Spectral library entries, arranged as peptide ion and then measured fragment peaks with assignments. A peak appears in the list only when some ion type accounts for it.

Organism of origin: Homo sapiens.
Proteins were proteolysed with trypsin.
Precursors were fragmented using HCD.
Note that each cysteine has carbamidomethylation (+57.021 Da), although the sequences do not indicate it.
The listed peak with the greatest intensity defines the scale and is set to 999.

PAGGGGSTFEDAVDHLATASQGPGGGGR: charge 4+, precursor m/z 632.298
(500.260, 999) <y6>
(557.282, 967) <y7>
(403.207, 845) <y5>
(250.634, 439) <y6²⁺>
(346.185, 245) <y4>
(120.082, 208) <imm. F>
(833.384, 193) <b18-H2O²⁺>
(699.804, 161) <b15²⁺>
(668.315, 152) <y8-NH3>
(567.255, 145) <b8-H2O>
(127.087, 114) <internal-GP-CO>
(155.082, 103) <internal-GP>
(466.206, 95) <b7-H2O>
(141.103, 95) <a2>
(756.347, 93) <b16²⁺>
(976.406, 83) <b11>
(110.072, 81) <imm. H>
(540.257, 80) <y7-NH3>
(279.145, 78) <y7²⁺>
(685.342, 74) <y8>
(175.120, 74) <y1>
(169.098, 73) <b2>
(289.163, 72) <y3>
(772.375, 72) <y9>
(1261.540, 70) <b14>
(216.099, 70) <internal-SQ>
(158.093, 69) <y1-NH3>
(386.180, 62) <y5-NH3>
(585.265, 61) <b8>
(253.094, 58) <internal-DH>
(791.864, 57) <b17²⁺>
(226.120, 52) <b3>
(366.179, 49) <internal-DHL>
(714.325, 49) <b9-H2O>
(483.234, 48) <y6-NH3>
(173.093, 48) <internal-AT>
(343.174, 47) <y8²⁺>
(269.125, 47) <internal-GPGG>
(326.147, 45) <internal-PGGGG>
(397.187, 45) <b6>
(272.137, 44) <y3-NH3>
(352.164, 41) <internal-VDH>
(212.104, 41) <internal-GPG>
(329.158, 41) <y4-NH3>
(998.469, 41) <y12-NH3>
(732.335, 39) <b9>
(198.088, 39) <internal-SQ-H2O>
(484.218, 39) <b7>
(861.376, 38) <b10>
(277.120, 38) <internal-FE>
(392.150, 38) <internal-FED>
(379.174, 35) <b6-H2O>
(1015.495, 34) <y12>
(255.110, 34) <internal-SQG-H2O>
(283.142, 33) <b4>
(229.094, 32) <internal-GGGG>
(927.435, 31) <y11-NH3>
(1047.445, 30) <b12>
(145.098, 30) <internal-AT-CO>
(437.219, 28) <internal-DHLA>
(340.163, 27) <b5>
(225.100, 27) <internal-DH-CO>
(215.116, 27) <y2-NH3>
(249.125, 27) <internal-TF>
(273.119, 26) <internal-SQG>
(782.859, 25) <b17-H2O²⁺>
How sure: confident

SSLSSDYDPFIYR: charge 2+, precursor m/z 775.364
(695.388, 999) <y5>
(1262.569, 561) <y10>
(1175.539, 367) <y9>
(270.145, 338) <b3-H2O>
(973.482, 308) <y7>
(810.414, 233) <y6>
(175.119, 195) <y1>
(136.076, 191) <imm. Y>
(1088.503, 187) <y8>
(338.182, 145) <y2>
(201.124, 86) <internal-SL>
(288.155, 85) <b3>
(175.072, 77) <b2>
(375.187, 77) <b4>
(120.081, 73) <imm. F>
(357.177, 72) <b4-H2O>
(173.129, 63) <internal-SL-CO>
(579.268, 57) <y9-H2O²⁺>
(157.061, 46) <b2-H2O>
How sure: confident